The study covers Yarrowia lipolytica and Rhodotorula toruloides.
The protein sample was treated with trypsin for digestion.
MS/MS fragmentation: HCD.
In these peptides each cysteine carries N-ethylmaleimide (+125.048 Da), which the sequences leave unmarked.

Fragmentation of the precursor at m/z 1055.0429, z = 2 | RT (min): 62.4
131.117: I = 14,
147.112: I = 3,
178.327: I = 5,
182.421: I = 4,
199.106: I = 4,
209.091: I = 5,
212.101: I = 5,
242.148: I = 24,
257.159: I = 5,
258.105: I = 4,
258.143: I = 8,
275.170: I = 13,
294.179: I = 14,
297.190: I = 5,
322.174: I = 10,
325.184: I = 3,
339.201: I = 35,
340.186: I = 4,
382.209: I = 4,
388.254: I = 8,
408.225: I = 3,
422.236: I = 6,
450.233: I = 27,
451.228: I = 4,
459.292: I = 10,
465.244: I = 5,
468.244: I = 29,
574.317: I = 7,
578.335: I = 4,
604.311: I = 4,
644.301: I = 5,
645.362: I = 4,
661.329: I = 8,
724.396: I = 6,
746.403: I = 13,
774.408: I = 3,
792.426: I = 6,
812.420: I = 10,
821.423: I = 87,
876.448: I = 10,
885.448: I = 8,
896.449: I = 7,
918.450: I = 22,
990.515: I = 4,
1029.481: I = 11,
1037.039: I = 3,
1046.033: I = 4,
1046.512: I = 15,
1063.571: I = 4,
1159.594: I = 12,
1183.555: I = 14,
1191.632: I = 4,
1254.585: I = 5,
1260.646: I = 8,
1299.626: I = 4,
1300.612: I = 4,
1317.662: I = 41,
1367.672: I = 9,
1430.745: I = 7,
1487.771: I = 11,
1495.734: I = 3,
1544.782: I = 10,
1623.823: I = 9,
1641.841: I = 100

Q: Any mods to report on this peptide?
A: No, there is none to report.

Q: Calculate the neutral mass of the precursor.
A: Multiplying (m/z − 1.00728) by 2 gives a neutral mass of 2108.071 Da.

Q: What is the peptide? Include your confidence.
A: EPLQPGGLGTLQGDTADAIQK, very strong

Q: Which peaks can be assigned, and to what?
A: 147.112 [y(1)], 275.170 [y(2)], 388.254 [y(3)], 459.292 [y(4)], 574.317 [y(5)], 645.362 [y(6)], 746.403 [y(7)], 918.450 [y(9)], 1046.512 [y(10)], 1159.594 [y(11)], 1260.646 [y(12)], 1317.662 [y(13)], 1430.745 [y(14)], 1487.771 [y(15)], 1544.782 [y(16)], 1641.841 [y(17)], 821.423 [y(17)^2], 885.448 [y(18)^2], 990.515 [y(20)^2], 340.186 [b(3)], 468.244 [b(4)], 792.426 [b(8)], 1063.571 [b(11)], 1191.632 [b(12)], 257.159 [y(2)-18], 258.143 [y(2)-17], 1029.481 [y(10)-17], 1623.823 [y(17)-18], 812.420 [y(17)-18^2], 876.448 [y(18)-18^2], 209.091 [b(2)-18], 322.174 [b(3)-18], 450.233 [b(4)-18], 604.311 [b(6)-18], 661.329 [b(7)-18], 774.408 [b(8)-18], 199.106 [a(2)], 1046.033 [prec-18^2], 212.101 [int. PGG], 242.148 [int. LQ], 258.105 [int. ADA], 325.184 [int. PGGL], 339.201 [int. PLQ], 382.209 [int. PGGLG]

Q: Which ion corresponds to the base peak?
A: Peak at m/z 1641.841, assigned y(17): the last 17 residues (PGGLGTLQGDTADAIQK), charge 1+.

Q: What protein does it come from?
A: BY PROTMAP: gi|472584387|gb|EMS21981.1| transcription regulator [Rhodosporidium toruloides NP11] gi|647395276|emb|CDR36569.1| RHTO0S02e03906g1_1 [Rhodosporidium toruloides] (FGENESH: predicted gene_8.386, A0A0K3CJG5, Rhodotorula toruloides), residues 961 to 981.

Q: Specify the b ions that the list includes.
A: b3, b4, b8, b11 and b12.

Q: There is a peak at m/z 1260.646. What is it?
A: m/z 1260.646 corresponds to y(12), i.e. the last 12 residues (TLQGDTADAIQK), charge 1+.